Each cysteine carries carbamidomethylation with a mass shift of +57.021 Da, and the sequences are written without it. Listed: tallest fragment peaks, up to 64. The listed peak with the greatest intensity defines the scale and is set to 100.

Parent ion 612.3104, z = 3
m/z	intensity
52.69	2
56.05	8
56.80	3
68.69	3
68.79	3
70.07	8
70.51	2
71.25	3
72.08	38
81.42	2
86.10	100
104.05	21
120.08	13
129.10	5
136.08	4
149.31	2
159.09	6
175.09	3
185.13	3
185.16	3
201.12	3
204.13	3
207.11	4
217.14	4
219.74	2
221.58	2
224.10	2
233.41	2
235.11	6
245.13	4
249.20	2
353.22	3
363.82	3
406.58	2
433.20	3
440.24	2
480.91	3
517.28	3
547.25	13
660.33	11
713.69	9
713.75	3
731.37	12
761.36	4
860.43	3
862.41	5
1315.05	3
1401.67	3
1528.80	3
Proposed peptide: FSWSPVGVLMALNNDGK
ID confidence: almost certain
Modified residues: none
Chemical formula: C83H127N21O24S
Theoretical neutral mass: 1833.9084 Da
Intensity explained: 76%
Bond coverage: 9 of 16
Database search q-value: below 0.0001
Source protein: Spermidine synthase (CNAG_03476, J9VTF4)
Organism: Cryptococcus neoformans
Fragment ions: 204.13: y2 | 433.20: y4 | 547.25: y5 | 660.33: y6 | 731.37: y7 | 862.41: y8 | 235.11: b2 | 761.36: b7 | 860.43: b8 | 129.10: y1-H2O | 207.11: a2 | 185.13: int. AL | 217.14: int. LM-CO | 245.13: int. LM | 353.22: int. PVGV | 70.07: Imm-P | 72.08: Imm-V | 86.10: Imm-L/I | 104.05: Imm-M | 120.08: Imm-F | 159.09: Imm-W

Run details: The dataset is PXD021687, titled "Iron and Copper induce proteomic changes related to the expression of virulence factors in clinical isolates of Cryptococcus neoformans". organism=Cryptococcus neoformans VNI. Sample conditions: strain: clinical isolate 2807 (VNI); material: cytoplasmic protein extract of yeast cells; medium: minimal medium. Proteins were proteolysed with trypsin. MS instrument: Q Exactive HF.